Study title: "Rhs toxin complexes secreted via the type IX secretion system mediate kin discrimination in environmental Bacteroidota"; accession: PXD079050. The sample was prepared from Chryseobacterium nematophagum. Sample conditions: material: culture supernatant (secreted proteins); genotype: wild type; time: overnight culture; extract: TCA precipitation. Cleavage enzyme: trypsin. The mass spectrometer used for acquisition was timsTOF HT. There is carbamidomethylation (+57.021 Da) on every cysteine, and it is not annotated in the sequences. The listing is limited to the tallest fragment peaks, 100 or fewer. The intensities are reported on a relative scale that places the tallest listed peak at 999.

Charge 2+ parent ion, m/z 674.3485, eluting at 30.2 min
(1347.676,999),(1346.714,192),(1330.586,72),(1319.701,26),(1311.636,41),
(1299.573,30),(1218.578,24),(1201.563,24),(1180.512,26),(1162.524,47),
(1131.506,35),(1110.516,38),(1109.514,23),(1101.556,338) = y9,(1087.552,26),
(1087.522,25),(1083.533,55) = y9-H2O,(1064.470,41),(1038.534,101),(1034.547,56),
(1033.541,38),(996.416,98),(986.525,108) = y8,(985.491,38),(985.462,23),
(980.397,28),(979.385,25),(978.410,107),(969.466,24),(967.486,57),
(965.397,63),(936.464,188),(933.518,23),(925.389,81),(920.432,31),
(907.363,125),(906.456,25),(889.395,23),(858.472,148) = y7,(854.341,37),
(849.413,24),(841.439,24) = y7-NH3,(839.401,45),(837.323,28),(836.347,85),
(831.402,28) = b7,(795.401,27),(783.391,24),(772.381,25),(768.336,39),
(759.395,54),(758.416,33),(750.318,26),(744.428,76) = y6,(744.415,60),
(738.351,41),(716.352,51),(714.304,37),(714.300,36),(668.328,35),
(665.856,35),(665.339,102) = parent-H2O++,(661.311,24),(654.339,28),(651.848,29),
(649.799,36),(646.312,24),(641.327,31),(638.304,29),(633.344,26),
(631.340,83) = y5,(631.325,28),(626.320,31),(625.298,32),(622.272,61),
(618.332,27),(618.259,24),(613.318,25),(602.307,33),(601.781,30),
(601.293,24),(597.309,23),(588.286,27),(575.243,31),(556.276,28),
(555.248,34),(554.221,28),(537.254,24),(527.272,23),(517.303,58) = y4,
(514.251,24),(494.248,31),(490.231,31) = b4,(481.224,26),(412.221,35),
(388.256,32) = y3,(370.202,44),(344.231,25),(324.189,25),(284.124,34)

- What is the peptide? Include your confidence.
  FVDQNLNEIQK [99%]

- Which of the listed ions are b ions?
  b4 and b7.